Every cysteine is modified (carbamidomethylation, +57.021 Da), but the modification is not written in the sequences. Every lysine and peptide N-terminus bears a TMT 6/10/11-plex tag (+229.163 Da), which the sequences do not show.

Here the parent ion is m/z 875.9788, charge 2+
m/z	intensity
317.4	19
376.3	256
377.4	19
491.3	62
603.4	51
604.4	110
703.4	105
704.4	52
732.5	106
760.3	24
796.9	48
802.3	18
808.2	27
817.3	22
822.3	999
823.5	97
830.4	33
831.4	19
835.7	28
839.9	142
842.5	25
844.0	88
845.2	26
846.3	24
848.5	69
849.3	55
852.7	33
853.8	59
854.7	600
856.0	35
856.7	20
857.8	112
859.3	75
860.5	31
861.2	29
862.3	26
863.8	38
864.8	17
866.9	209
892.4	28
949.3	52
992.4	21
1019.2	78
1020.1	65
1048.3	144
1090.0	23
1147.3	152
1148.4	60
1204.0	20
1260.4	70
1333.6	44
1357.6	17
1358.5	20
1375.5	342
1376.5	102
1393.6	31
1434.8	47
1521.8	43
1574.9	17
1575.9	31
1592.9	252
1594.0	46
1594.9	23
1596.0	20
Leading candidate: STGQECGVVLDK (0.99)
PTMs: only the fixed ones; Formula: C68[13C]8H129N17[15N]2O25S; Theoretical neutral mass: 1749.9337 Da; Mass error: +5.3 ppm; Matched intensity: 36%; Bonds covered: 8 of 11; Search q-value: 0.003; Taxon: Homo sapiens; Precursor neutral mass: 1749.943 Da; Order not fixed by the main ion series: S1-T2, G3-E5
Peak identities: 376.3 -> y1 | 377.4 -> y1 M+1 | 491.3 -> y2 | 604.4 -> y3 | 703.4 -> y4 | 732.5 -> b5 | 802.3 -> y5 | 859.3 -> y6 | 866.9 -> precursor-H2O^2 | 892.4 -> b6 | 949.3 -> b7 | 1019.2 -> y7 | 1048.3 -> b8 | 1147.3 -> b9 | 1260.4 -> b10 | 1333.6 -> y10 | 1357.6 -> b11-H2O | 1358.5 -> b11-NH3 | 1375.5 -> b11 | 1376.5 -> b11 M+1

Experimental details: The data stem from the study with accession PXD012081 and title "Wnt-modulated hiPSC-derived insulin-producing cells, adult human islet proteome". The sample under study is from Homo sapiens. The study tests whether modulating Wnt signalling (WNT3A, WNT4, WNT5A, WNT5B, WNT5A plus WNT5B, or the tankyrase inhibitor G007-LK) helps hiPSC-derived stage 7 insulin-producing cells mature toward adult human islets. Cells from three hiPSC lines at stages S6, S7 day 7, S7 day 14 and Wnt-modulated S7 cells, together with pooled adult human islets, were compared by TMT 11-plex global proteomics. Each LC-MS run is one basic-pH fraction of a multiplexed pool, so each run holds all conditions. Experimental condition: run type: fraction series; material: hiPSC-derived pancreatic endocrine cells and adult pancreatic islets (mixed in TMT pool); extract: basic pH reversed-phase peptide fraction. Peptides were generated by digestion with trypsin. Measured on Orbitrap Fusion (CID). Low-resolution MS/MS; allow 0.5 m/z on fragment masses.